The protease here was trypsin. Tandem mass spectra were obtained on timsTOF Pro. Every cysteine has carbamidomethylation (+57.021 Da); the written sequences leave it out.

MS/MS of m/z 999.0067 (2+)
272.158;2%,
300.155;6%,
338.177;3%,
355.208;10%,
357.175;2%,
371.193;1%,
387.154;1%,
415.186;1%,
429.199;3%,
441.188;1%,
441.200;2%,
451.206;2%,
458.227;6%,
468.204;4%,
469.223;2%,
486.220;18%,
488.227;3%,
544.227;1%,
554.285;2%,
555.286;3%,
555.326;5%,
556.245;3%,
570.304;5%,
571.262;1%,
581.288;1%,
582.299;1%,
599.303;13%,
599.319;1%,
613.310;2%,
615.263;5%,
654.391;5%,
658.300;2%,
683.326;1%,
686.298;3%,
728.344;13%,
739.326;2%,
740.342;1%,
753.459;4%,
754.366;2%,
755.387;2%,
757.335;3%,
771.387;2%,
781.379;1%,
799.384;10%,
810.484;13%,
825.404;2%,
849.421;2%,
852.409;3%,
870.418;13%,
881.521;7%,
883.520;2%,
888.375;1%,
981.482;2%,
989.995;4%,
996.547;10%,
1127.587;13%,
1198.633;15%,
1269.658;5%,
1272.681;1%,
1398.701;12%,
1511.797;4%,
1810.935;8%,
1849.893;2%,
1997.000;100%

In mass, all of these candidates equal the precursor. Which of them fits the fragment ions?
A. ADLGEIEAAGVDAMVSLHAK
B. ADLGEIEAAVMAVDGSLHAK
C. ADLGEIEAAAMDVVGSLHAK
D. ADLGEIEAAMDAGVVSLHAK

D fits best. For the b and y ions, the match counts are 17 for A, 16 for B, 17 for C and 21 for D.

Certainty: 99%
Matched peaks: 272.158: a3, 300.155: b3, 338.177: y3-NH3, 355.208: y3, 357.175: b4, 429.199: int. GEIE, 458.227: a5, 468.204: b5-H2O, 486.220: b5, 555.286: y11-H2O++, 555.326: y5, 581.288: b6-H2O, 599.303: b6, 654.391: y6, 728.344: b7, 753.459: y7, 771.387: a8, 781.379: b8-H2O, 799.384: b8, 810.484: y8, 849.421: y17++, 852.409: b9-H2O, 870.418: b9, 881.521: y9, 989.995: precursor-H2O++, 996.547: y10, 1127.587: y11, 1198.633: y12, 1269.658: y13, 1398.701: y14, 1511.797: y15, 1810.935: y18, 1997.000: precursor